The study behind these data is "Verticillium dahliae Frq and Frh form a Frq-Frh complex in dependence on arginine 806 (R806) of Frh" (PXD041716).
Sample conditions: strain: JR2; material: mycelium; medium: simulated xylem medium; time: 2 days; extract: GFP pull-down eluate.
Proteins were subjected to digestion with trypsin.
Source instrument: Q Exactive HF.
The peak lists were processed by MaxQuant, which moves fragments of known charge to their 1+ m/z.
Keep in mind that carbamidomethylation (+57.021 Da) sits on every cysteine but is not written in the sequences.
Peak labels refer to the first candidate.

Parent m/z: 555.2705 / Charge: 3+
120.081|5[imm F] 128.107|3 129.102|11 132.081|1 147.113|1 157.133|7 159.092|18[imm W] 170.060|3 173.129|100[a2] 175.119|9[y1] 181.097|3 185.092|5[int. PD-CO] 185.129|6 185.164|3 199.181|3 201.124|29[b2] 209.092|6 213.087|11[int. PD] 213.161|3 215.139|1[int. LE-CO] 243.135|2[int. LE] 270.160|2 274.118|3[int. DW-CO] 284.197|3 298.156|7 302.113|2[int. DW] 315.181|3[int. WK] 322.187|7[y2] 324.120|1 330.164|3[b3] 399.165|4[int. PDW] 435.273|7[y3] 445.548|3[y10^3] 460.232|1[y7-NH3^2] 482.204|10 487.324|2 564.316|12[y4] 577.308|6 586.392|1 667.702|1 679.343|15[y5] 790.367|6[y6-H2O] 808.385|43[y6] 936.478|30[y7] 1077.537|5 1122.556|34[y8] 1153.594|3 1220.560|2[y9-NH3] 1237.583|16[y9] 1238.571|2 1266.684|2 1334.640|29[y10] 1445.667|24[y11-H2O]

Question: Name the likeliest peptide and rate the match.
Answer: SLEPDWKEDELFR, confident, 99%